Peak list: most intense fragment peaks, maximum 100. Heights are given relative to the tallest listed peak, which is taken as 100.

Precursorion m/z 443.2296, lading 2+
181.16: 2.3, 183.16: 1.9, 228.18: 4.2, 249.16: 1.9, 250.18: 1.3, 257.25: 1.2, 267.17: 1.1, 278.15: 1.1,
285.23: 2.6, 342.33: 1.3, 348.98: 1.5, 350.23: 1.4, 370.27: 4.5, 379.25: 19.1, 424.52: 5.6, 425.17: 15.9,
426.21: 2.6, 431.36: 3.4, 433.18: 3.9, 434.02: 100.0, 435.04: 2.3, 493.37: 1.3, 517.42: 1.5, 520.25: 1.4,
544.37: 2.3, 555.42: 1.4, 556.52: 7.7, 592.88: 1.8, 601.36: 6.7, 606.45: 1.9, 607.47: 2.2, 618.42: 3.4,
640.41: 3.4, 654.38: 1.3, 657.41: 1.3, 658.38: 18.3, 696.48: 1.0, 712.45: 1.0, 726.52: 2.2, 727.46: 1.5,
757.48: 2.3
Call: GAVGGTFDR(+6)
Estimated probability: 99%
Modified residues: a heavy SILAC label on R9; Elemental formula: C31[13C]6H58N12O13; Precursor error: -0.1 ppm; Share of listed intensity explained: 75%; Cleavages seen: 5 of 8; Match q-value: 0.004; Taxon: Homo sapiens
Fragment ions: y1 181.16 | b3 228.18 | b4 285.23 | y7-H2O²⁺ 370.27 | y7²⁺ 379.25 | b6-H2O or y3-H2O 425.17 | precursor-H2O²⁺ 434.02 | y4 544.37 | y5 601.36 | y6-H2O 640.41 | y6 658.38 | y7 757.48

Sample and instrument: Organism(s): Homo sapiens. Recorded for this sample: strain: Flp-In T-REx 293; material: cells; time: 3 h induction. Cleaved with trypsin. Tandem mass spectra were obtained on LTQ Orbitrap Elite. The fragment scans are low resolution (about ±0.5 m/z).